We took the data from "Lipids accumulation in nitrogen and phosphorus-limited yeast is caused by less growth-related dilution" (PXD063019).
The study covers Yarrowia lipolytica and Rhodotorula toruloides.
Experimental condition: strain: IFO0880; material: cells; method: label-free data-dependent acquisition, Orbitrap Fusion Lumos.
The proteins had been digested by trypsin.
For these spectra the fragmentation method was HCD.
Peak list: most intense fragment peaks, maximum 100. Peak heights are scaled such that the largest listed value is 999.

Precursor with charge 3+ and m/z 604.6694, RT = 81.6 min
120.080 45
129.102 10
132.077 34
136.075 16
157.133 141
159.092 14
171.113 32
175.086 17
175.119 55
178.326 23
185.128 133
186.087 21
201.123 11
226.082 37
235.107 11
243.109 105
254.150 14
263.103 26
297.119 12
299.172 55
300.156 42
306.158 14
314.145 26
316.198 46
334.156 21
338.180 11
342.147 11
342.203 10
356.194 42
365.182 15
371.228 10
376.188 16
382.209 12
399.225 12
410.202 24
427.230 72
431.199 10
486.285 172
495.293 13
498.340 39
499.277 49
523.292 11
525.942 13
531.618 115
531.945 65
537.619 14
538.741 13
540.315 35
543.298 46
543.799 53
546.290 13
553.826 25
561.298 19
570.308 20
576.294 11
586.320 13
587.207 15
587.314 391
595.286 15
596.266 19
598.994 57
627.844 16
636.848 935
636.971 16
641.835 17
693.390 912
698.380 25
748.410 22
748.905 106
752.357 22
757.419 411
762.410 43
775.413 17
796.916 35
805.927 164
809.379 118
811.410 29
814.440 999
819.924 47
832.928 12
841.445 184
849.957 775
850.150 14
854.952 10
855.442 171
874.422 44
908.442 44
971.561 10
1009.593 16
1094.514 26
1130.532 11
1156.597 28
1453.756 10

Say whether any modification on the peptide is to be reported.
No reportable modification.

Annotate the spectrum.
157.133 [a2], 159.092 [immonium W], 175.119 [y1], 185.128 [b2], 186.087 [int. AN], 243.109 [int. NQ], 299.172 [b3], 314.145 [int. ANQ], 356.194 [int. NQL], 410.202 [b4-17], 427.230 [b4], 486.285 [y7(2+)], 498.340 [y4], 523.292 [b5-17], 540.315 [b5], 543.298 [y13(3+)], 543.799 [y8(2+)], 587.314 [y9(2+)], 598.994 [precursor-17(3+)], 627.844 [y10-18(2+)], 636.848 [y10(2+)], 693.390 [y11(2+)], 748.410 [y12-18(2+)], 748.905 [y12-17(2+)], 757.419 [y12(2+)], 805.927 [y13-17(2+)], 814.440 [y13(2+)], 841.445 [b8], 849.957 [y14(2+)], 971.561 [y7], 1156.597 [y9-17]

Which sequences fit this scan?
#1 IANQLVSDWMRPILR | 0.99